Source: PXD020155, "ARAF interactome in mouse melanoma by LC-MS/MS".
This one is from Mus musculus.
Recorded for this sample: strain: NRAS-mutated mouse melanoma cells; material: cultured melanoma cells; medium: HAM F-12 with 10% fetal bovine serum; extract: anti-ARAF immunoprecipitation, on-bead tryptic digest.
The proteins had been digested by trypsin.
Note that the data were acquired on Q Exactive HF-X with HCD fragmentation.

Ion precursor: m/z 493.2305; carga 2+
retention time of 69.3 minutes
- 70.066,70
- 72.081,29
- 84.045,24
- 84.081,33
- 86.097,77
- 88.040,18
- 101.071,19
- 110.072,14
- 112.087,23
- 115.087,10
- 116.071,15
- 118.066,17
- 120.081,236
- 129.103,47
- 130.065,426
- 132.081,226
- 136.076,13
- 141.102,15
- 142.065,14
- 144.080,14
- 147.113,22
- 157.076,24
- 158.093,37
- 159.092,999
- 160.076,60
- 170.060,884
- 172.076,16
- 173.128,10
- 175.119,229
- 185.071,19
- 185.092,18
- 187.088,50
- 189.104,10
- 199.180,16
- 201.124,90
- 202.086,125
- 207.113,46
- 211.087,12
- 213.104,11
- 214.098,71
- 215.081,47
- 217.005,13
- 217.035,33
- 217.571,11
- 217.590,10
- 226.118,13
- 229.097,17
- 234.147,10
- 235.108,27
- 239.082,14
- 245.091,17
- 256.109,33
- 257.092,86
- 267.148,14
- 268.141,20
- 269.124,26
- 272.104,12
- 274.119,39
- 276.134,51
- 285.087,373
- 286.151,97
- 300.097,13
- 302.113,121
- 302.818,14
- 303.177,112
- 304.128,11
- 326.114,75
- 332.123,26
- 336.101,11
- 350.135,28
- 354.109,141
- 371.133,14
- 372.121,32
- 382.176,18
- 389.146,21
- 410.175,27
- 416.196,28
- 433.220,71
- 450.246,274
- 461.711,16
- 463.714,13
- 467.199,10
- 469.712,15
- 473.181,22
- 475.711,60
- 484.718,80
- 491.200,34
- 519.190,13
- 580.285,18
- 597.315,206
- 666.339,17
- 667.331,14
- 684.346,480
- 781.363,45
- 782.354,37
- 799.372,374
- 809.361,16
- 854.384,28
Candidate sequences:
  WDSFFQR [near certain, 99%]
Modified residues: none
Elemental formula: C47H60N12O12
Calculated mass: 984.4454 Da
Explained intensity: 50%
Cleavages seen: 6 of 6
Protein: 2-oxoglutarate dehydrogenase-like, mitochondrial (Ogdhl, E9Q7L0)
Residues: 70-76
Taxon: Mus musculus
Cleavage: one end was not made by the enzyme
Stretches of unproven order: none
Fragment annotation: imm. Q-17 at 84.045, imm. D at 88.040, imm. Q at 101.071, imm. R-17 at 112.087, imm. F at 120.081, y1-17 at 158.093, imm. W at 159.092, y1 at 175.119, int. SF-28 at 207.113, int. SF at 235.108, a2 at 274.119, int. FQ at 276.134, y2-17 at 286.151, b2 at 302.113, y2 at 303.177, int. DSF-18 at 332.123, int. DSF at 350.135, b3-18 at 371.133, int. SFF at 382.176, b3 at 389.146, y3-17 at 433.220, y3 at 450.246, p-17^2+ at 484.718, y4-17 at 580.285, y4 at 597.315, y5-18 at 666.339, y5 at 684.346, y6-18 at 781.363, y6-17 at 782.354, y6 at 799.372